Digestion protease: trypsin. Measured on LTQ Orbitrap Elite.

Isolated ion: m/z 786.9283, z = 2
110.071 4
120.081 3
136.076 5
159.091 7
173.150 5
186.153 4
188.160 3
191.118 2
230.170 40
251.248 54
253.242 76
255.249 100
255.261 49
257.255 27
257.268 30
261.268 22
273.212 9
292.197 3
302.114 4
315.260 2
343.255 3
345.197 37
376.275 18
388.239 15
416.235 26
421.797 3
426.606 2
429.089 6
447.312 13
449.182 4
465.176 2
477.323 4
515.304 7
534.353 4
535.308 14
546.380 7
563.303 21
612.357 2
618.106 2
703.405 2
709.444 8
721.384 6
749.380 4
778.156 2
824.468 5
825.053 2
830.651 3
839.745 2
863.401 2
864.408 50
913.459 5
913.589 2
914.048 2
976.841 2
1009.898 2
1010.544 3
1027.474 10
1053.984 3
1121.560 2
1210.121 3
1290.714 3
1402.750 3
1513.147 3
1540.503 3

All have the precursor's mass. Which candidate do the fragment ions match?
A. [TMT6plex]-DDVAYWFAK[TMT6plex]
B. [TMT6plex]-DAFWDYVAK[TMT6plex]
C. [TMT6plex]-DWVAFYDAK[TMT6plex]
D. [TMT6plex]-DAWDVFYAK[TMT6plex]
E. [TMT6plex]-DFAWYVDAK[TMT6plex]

Answer: B

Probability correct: 99%
Peak assignments: 376.275 = y1 | 447.312 = y2 | 546.380 = y3 | 709.444 = y4 | 824.468 = y5 | 1010.544 = y6 | 345.197 = b1 | 416.235 = b2 | 563.303 = b3 | 749.380 = b4 | 864.408 = b5 | 1027.474 = b6 | 388.239 = a2 | 535.308 = a3 | 721.384 = a4 | 449.182 = FWD internal | 465.176 = WDY internal | 120.081 = immonium F | 136.076 = immonium Y | 159.091 = immonium W | 230.170 = tag ion